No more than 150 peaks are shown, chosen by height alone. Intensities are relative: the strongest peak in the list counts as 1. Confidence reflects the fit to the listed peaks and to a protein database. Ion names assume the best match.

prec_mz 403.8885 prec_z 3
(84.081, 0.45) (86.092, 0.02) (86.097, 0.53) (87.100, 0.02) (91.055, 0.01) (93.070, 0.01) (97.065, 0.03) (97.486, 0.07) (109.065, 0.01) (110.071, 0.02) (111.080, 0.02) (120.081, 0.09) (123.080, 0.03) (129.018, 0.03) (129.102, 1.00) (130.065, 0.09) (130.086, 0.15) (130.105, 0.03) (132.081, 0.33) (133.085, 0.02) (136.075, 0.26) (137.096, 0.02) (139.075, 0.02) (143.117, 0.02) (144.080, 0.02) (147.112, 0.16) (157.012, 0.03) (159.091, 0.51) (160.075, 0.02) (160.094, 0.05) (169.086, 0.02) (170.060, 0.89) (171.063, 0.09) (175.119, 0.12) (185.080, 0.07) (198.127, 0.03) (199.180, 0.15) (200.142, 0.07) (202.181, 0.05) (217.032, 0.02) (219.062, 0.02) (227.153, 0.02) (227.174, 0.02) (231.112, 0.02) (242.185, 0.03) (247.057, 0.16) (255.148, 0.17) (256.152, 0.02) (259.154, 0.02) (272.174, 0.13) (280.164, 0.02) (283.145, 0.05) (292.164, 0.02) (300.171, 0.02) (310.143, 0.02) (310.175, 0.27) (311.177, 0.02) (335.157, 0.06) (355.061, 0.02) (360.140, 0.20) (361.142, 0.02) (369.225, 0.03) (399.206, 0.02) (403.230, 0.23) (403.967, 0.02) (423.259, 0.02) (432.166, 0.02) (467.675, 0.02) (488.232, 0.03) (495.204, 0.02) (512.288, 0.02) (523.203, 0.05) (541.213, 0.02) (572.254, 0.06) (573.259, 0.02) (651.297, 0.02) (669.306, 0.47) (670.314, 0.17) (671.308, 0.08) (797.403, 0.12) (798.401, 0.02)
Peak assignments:
147.112	y1 +K
310.175	y2 +Y
423.259	y3 +I
572.254	y4 +C[Methylthio]
669.306	y5 +P
335.157	y5++
797.403	y6 +K
399.206	y6++
512.288	y8++ +LL
300.171	b2 +WL
129.102	y1-H2O
130.086	y1-NH3
292.164	y2-H2O
272.174	a2
360.140	int. PC[Methylthio]I
488.232	int. LKPC[Methylthio]
523.203	int. PC[Methylthio]IY
84.081	imm K-NH3
86.097	imm L/I
136.075	imm Y
159.091	imm W
87.100	imm L/I M+1
130.105	y1-H2O M+1
160.094	imm W M+1
311.177	y2 M+1
361.142	int. PC[Methylthio]I M+1
573.259	y4 M+1
670.314	y5 M+1
798.401	y6 M+1
Hits: {"WLLKPC[Methylthio]IYK": 0.99}
Modified residues: methylthio (MMTS) blocking on C6 | Molecular formula: C59H92N12O11S2 | Theoretical neutral mass: 1208.6450 Da | Mass error: -1.1 ppm | Intensity explained: 58% | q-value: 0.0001 | Species: Saccharomyces cerevisiae | Order taken from the database: none

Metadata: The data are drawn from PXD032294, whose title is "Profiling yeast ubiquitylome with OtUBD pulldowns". Sampled organism(s): Saccharomyces cerevisiae. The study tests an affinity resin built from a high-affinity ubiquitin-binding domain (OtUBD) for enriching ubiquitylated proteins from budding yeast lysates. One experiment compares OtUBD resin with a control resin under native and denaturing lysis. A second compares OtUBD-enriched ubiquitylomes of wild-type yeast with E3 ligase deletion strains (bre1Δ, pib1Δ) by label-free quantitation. Conditions of this sample: material: whole cell lysate, affinity pulldown eluate; medium: YPD; time: mid-exponential phase. Cleavage enzyme: trypsin. Recorded on Q Exactive.